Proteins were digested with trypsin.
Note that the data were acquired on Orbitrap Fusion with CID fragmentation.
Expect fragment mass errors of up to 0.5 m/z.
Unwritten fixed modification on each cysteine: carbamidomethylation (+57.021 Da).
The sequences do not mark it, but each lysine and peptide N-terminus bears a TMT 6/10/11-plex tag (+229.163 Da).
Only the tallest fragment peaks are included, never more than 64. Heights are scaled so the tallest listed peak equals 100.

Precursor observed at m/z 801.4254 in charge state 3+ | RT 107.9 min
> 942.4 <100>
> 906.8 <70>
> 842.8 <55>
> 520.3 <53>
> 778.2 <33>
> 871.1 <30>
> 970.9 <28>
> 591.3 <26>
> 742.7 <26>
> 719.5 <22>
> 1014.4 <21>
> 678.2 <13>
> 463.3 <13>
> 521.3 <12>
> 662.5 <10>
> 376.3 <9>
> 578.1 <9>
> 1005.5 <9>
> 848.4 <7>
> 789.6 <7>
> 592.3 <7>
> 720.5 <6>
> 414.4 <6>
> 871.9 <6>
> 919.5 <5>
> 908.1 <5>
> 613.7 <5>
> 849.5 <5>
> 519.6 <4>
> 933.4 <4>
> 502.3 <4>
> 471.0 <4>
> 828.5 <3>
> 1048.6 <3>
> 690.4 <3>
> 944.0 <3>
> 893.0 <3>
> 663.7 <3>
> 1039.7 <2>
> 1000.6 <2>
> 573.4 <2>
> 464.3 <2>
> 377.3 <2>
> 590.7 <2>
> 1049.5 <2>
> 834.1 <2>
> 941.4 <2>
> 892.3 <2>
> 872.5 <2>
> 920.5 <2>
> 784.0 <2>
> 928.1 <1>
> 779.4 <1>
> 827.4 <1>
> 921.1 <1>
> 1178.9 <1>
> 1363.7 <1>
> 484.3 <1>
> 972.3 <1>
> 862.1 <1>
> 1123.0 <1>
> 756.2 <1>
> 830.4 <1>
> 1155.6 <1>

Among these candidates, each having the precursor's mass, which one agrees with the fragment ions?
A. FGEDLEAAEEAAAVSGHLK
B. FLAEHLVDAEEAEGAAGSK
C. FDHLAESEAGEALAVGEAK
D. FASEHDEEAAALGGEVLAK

Candidate B, FLAEHLVDAEEAEGAAGSK. Number of matched b and y ions: 6 for A, 27 for B, 5 for C and 5 for D.

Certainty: confident
Peak identities: 376.3 y1, 414.4 b5^2+, 463.3 y2, 464.3 y2 iso1, 471.0 b6^2+, 502.3 y3-H2O, 520.3 y3, 521.3 y3 iso1, 573.4 y4-H2O, 578.1 b8^2+, 591.3 y4, 592.3 y4 iso1, 662.5 y5, 678.2 b10^2+, 690.4 b4, 719.5 y6, 720.5 y6 iso1, 742.7 b11^2+, 778.2 b12^2+, 842.8 b13^2+, 871.1 b14^2+, 906.8 b15^2+, 919.5 y8, 920.5 y8 iso1, 942.4 b16^2+, 970.9 b17^2+, 1014.4 b18^2+, 1039.7 b7, 1048.6 y9, 1049.5 y9 iso1, 1363.7 y12